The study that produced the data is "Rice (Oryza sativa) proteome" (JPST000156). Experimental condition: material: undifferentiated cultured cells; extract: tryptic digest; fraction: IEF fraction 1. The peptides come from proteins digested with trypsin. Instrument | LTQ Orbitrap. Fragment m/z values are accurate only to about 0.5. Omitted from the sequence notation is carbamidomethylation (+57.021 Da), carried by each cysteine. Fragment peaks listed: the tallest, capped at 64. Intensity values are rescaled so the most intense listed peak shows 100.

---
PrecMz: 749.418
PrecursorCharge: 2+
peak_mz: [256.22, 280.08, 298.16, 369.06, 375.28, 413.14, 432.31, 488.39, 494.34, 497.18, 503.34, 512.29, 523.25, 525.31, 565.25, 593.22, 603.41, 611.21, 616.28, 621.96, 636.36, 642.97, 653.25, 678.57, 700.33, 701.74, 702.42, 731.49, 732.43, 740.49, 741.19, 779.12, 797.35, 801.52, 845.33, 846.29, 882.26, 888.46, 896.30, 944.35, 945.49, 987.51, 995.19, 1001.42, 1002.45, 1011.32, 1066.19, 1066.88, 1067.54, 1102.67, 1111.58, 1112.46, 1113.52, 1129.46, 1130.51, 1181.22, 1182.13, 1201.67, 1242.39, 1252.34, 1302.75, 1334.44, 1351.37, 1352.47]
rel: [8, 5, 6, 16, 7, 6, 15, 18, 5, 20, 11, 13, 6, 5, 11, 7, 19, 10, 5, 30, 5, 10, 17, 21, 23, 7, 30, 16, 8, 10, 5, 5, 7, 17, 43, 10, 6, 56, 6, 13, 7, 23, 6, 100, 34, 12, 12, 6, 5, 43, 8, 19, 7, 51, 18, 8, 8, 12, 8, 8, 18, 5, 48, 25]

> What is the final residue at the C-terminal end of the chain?
That is lysine (K).

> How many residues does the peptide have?
Length: 15 residues.

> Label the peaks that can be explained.
- 432.31: y4
- 503.34: y5 +A
- 616.28: y6 +L
- 845.33: y8 +ND
- 944.35: y9 +V
- 1001.42: y10 +G
- 1129.46: y11 +Q
- 565.25: y11²⁺
- 621.96: y12²⁺ +L
- 678.57: y13²⁺ +L
- 256.22: b3 +AAL
- 369.06: b4 +L
- 497.18: b5 +Q
- 653.25: b7 +GV
- 882.26: b9 +ND
- 1112.46: y11-NH3
- 636.36: b7-NH3
- 1334.44: b14-NH3
- 740.49: precursor-H2O²⁺
- 846.29: y8 isotope
- 945.49: y9 isotope
- 1002.45: y10 isotope
- 1113.52: y11-NH3 isotope
- 1130.51: y11 isotope

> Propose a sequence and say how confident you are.
#1 AALLQGVNDLADAVK, confident

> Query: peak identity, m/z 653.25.
That peak, m/z 653.25, is b7: the first 7 residues (AALLQGV), charge 1+.

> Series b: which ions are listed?
b3, b4, b5, b7 and b9.

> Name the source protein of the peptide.
Chaperonin (Os05g0540300, A0A0P0WQG6), residues 51 to 65.